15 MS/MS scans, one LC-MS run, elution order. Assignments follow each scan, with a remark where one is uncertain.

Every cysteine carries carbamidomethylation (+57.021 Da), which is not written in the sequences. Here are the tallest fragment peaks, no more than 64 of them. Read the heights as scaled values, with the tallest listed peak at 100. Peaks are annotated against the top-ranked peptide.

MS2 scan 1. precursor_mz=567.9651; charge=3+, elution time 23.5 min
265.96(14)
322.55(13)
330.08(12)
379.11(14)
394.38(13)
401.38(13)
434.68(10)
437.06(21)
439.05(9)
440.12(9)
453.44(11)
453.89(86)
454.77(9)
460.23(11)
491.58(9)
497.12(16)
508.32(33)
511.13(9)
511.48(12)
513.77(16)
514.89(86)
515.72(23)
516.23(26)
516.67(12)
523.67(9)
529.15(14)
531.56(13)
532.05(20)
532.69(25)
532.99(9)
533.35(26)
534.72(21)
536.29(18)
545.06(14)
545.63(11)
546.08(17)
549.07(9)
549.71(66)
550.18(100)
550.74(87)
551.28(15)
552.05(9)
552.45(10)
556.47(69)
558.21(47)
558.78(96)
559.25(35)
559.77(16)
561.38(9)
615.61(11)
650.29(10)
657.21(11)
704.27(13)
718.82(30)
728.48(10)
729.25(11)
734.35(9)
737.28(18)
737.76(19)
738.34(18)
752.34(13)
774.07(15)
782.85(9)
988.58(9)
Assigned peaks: {"y3": 401.38, "y4": 529.15, "y10^2": 650.29, "y5": 657.21, "y11^2": 718.82, "y12^2": 782.85}
Candidate: HQHKQEEQQQLLR
P(correct): 90%
Share of listed intensity explained: 6% | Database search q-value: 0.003 | Residues whose order the peaks leave open: K4-Q8, L11-R13

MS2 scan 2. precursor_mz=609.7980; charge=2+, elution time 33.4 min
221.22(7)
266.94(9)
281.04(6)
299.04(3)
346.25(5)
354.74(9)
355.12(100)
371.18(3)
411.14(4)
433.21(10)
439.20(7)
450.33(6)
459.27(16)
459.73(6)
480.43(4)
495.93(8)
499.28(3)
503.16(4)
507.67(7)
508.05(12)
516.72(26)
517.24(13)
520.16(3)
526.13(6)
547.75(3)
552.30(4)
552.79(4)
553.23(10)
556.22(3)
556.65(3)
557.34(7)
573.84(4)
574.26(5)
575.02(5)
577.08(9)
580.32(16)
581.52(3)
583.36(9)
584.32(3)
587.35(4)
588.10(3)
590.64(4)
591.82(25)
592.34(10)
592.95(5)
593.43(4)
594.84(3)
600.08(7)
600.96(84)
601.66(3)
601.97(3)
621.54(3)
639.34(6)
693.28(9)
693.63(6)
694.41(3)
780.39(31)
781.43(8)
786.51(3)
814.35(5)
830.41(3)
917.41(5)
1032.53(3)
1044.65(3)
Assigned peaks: {"y4": 346.25, "a4": 411.14, "y5": 433.21, "b4": 439.20, "y9^2": 459.27, "y10^2": 516.72, "b5": 526.13, "y6": 580.32, "y6 M+1": 581.52, "prec-H2O^2": 600.96, "b6": 639.34, "y7": 693.28, "y8": 780.39, "y8 M+1": 781.43, "b7": 786.51, "y9": 917.41, "y10": 1032.53}
Candidate: SVDHSLFSGGGR
P(correct): 99%
Share of listed intensity explained: 40% | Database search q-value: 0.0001 | Residues whose order the peaks leave open: S1-V2, G9-R12

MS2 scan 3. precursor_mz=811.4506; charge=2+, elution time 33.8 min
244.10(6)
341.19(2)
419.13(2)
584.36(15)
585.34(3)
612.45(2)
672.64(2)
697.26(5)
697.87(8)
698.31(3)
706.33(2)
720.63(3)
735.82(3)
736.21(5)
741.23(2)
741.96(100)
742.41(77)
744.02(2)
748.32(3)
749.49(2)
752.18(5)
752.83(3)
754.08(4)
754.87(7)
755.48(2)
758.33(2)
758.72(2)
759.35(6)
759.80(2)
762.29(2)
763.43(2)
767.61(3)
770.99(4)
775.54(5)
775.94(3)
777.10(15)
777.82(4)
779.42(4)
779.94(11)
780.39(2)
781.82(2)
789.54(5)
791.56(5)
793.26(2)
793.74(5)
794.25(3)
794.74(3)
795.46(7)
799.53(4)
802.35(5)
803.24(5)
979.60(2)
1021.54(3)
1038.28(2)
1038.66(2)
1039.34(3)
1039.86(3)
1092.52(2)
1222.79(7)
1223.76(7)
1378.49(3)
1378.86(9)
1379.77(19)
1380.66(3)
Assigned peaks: {"y2": 244.10, "y3-H2O": 341.19, "b6 or y5": 584.36, "y7-NH3": 779.42, "y11": 1222.79, "b13": 1378.86}
Candidate: VSNVPSNQLVPKDPK
P(correct): 90%
Share of listed intensity explained: 9% | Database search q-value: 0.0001 | Residues whose order the peaks leave open: V1-V4, P5-D13, P14-K15

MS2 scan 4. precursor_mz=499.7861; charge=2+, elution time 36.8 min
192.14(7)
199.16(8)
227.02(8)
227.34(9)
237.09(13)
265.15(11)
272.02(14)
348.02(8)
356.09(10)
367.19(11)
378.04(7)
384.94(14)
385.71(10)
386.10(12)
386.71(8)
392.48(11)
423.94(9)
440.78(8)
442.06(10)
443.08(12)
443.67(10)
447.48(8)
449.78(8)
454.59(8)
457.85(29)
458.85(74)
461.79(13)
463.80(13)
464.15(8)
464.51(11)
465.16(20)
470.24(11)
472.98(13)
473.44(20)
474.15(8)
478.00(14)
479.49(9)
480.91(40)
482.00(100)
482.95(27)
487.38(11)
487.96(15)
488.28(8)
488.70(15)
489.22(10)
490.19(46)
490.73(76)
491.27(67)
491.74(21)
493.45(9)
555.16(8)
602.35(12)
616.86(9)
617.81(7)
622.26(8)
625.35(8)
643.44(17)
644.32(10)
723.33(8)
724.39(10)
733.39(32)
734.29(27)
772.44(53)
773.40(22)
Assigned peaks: {"a2": 199.16, "b2": 227.02, "y2": 272.02, "b3": 356.09, "y3-H2O": 367.19, "y4": 442.06, "b5": 470.24, "prec-H2O^2": 490.73, "y7": 643.44, "y7 M+1": 644.32, "y8": 772.44, "y8 M+1": 773.40}
Candidate: ILEGGSGIPR
P(correct): 99%
Share of listed intensity explained: 22% | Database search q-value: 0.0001 | Residues whose order the peaks leave open: G7-I8, P9-R10

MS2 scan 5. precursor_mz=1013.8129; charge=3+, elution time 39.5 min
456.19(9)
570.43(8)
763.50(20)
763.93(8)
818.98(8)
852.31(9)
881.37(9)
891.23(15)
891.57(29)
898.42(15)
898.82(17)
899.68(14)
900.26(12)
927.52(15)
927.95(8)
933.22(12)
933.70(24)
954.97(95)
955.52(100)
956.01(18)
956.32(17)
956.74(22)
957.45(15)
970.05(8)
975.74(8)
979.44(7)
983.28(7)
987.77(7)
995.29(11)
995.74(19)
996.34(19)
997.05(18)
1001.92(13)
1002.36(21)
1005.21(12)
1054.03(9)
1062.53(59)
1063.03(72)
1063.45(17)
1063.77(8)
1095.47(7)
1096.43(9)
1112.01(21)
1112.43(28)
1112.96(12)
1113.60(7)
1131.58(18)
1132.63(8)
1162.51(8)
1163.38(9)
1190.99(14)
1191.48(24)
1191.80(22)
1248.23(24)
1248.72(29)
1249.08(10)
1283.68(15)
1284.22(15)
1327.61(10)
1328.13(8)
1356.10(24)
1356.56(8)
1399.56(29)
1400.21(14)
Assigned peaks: {"y4 or b6-H2O": 456.19, "y5": 570.43, "y14^2": 763.50, "y8": 891.57, "y18^2": 954.97, "y20^2": 1062.53, "y21^2": 1112.43, "b13": 1131.58, "b13 M+1": 1132.63, "y22^2": 1162.51, "y23^2": 1191.48, "y24^2": 1248.23, "y25^2 or b27-H2O^2": 1283.68, "y26^2": 1327.61, "y27^2": 1356.10, "y28^2": 1399.56}
Candidate: NGASGSANGTVSQPSAQGSFTELPSHNPSPR
P(correct): 90%
Share of listed intensity explained: 34% | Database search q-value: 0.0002 | Residues whose order the peaks leave open: N1-A3, S6-A7, S12-Q13, P14-Q17, G18-L23, P24-H26, N27-R31

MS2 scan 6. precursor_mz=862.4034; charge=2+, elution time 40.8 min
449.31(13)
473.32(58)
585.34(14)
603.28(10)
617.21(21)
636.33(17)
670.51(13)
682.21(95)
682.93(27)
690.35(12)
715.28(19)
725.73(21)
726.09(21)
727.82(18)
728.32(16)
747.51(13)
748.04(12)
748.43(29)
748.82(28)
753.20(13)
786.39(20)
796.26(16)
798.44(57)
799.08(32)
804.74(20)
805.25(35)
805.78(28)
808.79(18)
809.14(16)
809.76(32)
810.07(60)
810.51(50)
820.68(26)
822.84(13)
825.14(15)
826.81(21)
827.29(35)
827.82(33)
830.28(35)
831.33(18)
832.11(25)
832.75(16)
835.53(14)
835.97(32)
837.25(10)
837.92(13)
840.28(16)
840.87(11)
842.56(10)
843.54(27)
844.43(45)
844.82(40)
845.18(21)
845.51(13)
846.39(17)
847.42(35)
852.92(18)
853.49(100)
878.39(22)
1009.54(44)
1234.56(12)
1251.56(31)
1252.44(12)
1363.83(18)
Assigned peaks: {"y4": 473.32, "y5": 636.33, "b8": 715.28, "y13^2": 726.09, "prec-H2O^2": 853.49, "y7": 878.39, "y8": 1009.54, "b12-NH3": 1234.56, "b12": 1251.56, "b12 M+1": 1252.44, "y12": 1363.83}
Candidate: SGESPSGLMNQYPTQK
P(correct): 90%
Share of listed intensity explained: 21% | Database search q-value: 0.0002 | Residues whose order the peaks leave open: S1-E3, P5-L8, N10-Q11, P13-K16

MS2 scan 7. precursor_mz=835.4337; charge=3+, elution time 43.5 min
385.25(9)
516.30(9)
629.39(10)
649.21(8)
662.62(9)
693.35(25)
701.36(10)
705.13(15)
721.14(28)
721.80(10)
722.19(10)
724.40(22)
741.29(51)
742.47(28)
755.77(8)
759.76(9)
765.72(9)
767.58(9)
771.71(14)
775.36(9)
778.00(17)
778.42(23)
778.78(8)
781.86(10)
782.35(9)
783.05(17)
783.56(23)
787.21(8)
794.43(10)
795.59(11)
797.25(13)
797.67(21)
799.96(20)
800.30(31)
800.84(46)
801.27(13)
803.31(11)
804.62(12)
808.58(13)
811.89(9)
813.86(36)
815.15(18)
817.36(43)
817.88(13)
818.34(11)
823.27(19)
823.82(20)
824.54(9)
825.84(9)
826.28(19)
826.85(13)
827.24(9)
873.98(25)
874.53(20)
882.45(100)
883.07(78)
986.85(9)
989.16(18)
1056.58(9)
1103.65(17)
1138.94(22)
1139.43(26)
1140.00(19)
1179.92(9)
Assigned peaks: {"y3-H2O": 385.25, "y4": 516.30, "y5": 629.39, "b6": 741.29, "b6 M+1": 742.47, "b15^2": 823.82, "y16^2": 882.45, "y20^2": 1139.43}
Candidate: QVEQQQPPGLNGQNQQTLLQQK
P(correct): 60%
Other possibilities: none of these - 40%

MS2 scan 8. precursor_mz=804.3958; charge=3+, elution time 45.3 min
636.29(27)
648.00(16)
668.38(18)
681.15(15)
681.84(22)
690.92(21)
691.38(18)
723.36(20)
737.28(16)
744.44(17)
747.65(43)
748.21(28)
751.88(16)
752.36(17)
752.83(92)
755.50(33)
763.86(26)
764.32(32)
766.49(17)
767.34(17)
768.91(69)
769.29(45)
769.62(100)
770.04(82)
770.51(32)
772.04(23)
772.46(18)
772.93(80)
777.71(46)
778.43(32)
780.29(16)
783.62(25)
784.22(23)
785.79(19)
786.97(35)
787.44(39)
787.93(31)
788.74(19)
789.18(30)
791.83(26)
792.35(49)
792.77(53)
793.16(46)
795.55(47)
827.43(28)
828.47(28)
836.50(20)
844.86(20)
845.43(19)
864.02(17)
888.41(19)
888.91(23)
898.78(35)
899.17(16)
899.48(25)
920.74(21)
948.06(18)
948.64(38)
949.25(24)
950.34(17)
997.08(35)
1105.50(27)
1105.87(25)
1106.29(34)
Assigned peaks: {"y5": 636.29, "b12^2": 681.15, "y6": 723.36, "b14^2": 752.83, "y7": 836.50, "b16^2": 844.86, "b17^2": 888.41}
Candidate: FLHDPSKDTGYVGSALSSNM(+15.99)IR
P(correct): 90%
Share of listed intensity explained: 11% | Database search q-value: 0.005 | Residues whose order the peaks leave open: F1-V12, G13-S14, S18-R22

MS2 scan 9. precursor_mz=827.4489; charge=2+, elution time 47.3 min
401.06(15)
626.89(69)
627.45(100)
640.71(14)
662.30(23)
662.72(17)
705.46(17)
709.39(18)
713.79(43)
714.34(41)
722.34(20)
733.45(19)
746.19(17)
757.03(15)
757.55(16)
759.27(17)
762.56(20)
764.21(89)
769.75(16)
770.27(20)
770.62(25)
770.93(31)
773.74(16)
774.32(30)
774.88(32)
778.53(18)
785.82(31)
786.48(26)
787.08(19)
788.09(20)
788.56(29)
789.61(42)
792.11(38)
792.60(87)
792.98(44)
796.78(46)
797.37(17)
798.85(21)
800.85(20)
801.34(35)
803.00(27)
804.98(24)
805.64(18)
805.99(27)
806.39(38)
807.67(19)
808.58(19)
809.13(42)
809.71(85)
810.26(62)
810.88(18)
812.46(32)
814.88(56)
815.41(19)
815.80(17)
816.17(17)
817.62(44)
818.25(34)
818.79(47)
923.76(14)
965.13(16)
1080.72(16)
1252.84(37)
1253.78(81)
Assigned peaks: {"y13^2": 770.93, "prec-H2O^2": 818.79, "y9": 1080.72}
Candidate: LFGKQDEYSLQVVK
P(correct): 90%
Share of listed intensity explained: 5% | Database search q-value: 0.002 | Residues whose order the peaks leave open: F2-Q5, D6-K14

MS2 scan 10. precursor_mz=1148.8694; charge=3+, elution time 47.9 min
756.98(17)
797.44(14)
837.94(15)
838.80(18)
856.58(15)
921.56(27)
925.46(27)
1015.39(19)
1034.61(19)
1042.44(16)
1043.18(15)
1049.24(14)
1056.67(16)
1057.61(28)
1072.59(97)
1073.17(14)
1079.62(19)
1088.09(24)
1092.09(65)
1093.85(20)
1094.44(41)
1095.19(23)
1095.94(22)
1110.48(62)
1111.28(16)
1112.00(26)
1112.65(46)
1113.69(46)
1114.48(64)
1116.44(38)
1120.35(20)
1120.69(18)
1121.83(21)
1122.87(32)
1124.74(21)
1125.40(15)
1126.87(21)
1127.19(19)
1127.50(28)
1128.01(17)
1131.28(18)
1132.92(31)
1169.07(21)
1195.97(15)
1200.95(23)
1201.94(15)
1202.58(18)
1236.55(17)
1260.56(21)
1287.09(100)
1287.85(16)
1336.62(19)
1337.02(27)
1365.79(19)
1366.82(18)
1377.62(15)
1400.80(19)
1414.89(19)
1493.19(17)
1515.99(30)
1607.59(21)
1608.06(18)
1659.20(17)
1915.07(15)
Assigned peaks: {"y16^2": 921.56, "y8": 925.46, "y20-H2O^2": 1056.67, "y31^3": 1072.59, "y21^2": 1094.44, "b24^2": 1195.97, "y23^2": 1200.95, "y24^2": 1236.55, "b25^2": 1260.56, "y25^2": 1287.09, "y26^2": 1336.62, "y12": 1365.79, "y12 M+1": 1366.82, "y27^2": 1400.80, "y31^2": 1608.06}
Candidate: MVGENNEVTANVGGGSSSNKM(+15.99)PTLEEYGTNLTK
P(correct): 90%
Share of listed intensity explained: 29% | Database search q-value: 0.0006 | Organism: Arabidopsis thaliana | Residues whose order the peaks leave open: M1-V2, G3-N6, N11-V12, G13-S17, S18-M21, P22-L24, E26-K33

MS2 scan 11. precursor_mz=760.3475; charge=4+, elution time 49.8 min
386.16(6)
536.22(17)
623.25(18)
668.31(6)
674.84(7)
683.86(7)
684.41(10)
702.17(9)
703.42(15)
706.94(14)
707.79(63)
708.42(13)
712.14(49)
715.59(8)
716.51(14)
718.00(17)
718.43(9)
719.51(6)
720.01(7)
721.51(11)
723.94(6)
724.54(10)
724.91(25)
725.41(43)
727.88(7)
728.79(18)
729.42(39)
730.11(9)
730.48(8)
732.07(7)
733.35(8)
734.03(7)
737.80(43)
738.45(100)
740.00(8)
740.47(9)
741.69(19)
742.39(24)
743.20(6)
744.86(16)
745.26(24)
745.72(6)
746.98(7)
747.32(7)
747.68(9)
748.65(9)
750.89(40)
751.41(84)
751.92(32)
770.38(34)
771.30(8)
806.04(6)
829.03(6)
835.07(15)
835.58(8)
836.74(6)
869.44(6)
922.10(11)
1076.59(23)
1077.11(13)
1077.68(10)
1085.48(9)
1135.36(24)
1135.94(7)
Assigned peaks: {"y5": 536.22, "y6": 623.25, "b13^2": 683.86, "y19^3": 702.17, "y7": 770.38, "y7 M+1": 771.30, "y8": 869.44, "b20-H2O^2": 1076.59, "b20^2": 1085.48, "b21^2": 1135.36}
Candidate: ASISHDQPVLCSAWKDDGTTVFSGGCDK
P(correct): 90%
Share of listed intensity explained: 14% | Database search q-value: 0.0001 | Organism: Arabidopsis thaliana | Residues whose order the peaks leave open: A1-V9, L10-A13, W14-T20, G24-K28

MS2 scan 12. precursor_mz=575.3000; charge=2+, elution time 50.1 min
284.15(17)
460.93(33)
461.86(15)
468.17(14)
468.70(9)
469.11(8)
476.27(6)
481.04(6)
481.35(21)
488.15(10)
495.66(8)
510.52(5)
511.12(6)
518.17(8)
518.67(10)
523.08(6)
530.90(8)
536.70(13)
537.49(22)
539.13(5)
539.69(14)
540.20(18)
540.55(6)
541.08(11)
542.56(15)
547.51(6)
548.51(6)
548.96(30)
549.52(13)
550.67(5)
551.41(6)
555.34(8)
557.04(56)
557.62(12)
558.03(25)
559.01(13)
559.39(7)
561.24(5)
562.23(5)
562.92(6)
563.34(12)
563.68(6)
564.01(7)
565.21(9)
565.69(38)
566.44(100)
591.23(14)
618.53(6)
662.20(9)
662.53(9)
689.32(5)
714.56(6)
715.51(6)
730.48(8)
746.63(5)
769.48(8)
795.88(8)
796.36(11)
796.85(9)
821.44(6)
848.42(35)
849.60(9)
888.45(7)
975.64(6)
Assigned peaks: {"b3-H2O": 284.15, "y4": 476.27, "y8^2": 481.35, "b4": 488.15, "b5": 559.39, "prec-H2O^2": 566.44, "y5": 591.23, "y6": 662.20, "y7": 848.42, "y7 M+1": 849.60, "b8": 888.45}
Candidate: STIWADTLSR
P(correct): 99%
Share of listed intensity explained: 28% | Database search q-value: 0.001 | Residues whose order the peaks leave open: S1-T2, T7-L8, S9-R10

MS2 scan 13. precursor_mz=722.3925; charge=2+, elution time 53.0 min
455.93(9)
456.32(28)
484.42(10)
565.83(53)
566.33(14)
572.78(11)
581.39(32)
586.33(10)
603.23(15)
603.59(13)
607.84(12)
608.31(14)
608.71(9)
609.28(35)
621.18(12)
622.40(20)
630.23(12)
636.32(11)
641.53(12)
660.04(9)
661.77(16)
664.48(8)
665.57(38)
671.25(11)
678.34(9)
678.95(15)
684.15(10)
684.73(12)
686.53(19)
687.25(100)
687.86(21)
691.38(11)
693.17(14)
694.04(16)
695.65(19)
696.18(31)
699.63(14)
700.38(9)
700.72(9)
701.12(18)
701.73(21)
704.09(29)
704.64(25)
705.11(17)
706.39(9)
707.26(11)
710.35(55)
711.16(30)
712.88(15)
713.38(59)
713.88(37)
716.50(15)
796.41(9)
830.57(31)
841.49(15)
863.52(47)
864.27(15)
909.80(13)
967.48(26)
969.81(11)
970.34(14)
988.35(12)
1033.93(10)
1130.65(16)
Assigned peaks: {"y4": 456.32, "y8^2": 484.42, "y9^2": 565.83, "a5 or y5-NH3": 586.33, "y5": 603.23, "b6-H2O": 710.35, "b6-H2O M+1": 711.16, "prec-H2O^2": 713.38, "y6": 716.50, "y7": 830.57, "b7": 841.49, "y8": 967.48, "y9": 1130.65}
Candidate: LAEYHNLFPALR
P(correct): 99%
Share of listed intensity explained: 28% | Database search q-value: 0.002 | Organism: Arabidopsis thaliana | Residues whose order the peaks leave open: L1-E3, P9-R12

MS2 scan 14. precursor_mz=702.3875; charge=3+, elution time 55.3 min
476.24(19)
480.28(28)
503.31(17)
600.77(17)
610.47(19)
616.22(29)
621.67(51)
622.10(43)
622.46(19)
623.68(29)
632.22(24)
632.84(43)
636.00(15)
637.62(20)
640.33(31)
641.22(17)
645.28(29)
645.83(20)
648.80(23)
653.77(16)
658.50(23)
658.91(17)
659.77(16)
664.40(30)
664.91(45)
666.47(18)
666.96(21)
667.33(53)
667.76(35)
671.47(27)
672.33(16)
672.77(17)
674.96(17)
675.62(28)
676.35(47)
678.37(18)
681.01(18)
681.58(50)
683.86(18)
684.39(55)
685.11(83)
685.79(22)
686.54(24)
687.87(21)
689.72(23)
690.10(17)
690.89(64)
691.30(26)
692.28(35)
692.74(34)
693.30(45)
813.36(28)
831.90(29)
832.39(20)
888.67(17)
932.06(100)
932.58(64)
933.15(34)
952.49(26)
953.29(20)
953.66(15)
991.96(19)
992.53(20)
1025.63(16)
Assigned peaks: {"y4": 480.28, "y17^3": 664.91, "b14^2": 813.36, "y14^2": 831.90, "y15^2": 888.67, "y16^2": 932.06, "y8": 952.49, "b9": 1025.63}
Candidate: IESIVNKQIKDELDVFSK
P(correct): 90%
Share of listed intensity explained: 15% | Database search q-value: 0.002 | Residues whose order the peaks leave open: V5-I9, D11-D14, V15-K18

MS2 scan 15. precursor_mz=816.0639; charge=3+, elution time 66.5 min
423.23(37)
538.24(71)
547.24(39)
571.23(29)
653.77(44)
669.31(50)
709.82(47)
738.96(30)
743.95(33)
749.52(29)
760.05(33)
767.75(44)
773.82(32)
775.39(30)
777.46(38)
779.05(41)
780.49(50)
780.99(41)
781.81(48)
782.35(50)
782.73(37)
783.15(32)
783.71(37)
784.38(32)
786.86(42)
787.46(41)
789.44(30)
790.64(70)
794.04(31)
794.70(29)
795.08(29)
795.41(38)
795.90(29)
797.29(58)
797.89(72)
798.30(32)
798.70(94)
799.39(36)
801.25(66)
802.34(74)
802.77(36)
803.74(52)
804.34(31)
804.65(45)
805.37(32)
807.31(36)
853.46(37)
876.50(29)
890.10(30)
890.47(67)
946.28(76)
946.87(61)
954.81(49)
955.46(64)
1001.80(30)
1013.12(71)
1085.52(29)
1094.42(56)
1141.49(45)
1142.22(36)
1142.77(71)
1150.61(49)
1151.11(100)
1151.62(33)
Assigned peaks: {"y3": 423.23, "y4": 538.24, "b10^2": 547.24, "y9^2": 571.23, "y5": 669.31, "y13-H2O^2": 775.39, "y6": 782.35, "b14^2": 797.29, "y7": 853.46, "y15^2": 890.47, "y9": 1141.49, "b20^2": 1150.61}
Candidate: LHNNTSPDDVVICQALMDYIK
P(correct): 99%
Share of listed intensity explained: 19% | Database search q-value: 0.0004 | Residues whose order the peaks leave open: L1-S6, P7-V10, V11-I12, C13-Q14, Y19-I20

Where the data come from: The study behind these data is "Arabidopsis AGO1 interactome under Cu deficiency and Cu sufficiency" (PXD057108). Organism: Arabidopsis thaliana. The study searches for proteins interacting with ARGONAUTE 1 (AGO1) in Arabidopsis seedlings grown under copper deficiency or copper sufficiency. Twin-Strep-tagged AGO1 complexes from independent transgenic lines were affinity purified and identified by tandem MS, with a TST-GFP line as a control for nonspecific binding. Sample details: strain: Col-0; material: seedlings; time: 12 days growth; extract: Strep-Tactin affinity purification of TST-AGO1 complexes. Proteins were digested with trypsin. Recorded with CID fragmentation (instrument: Orbitrap Fusion). Fragments were measured at unit resolution, so match them within 0.5 m/z.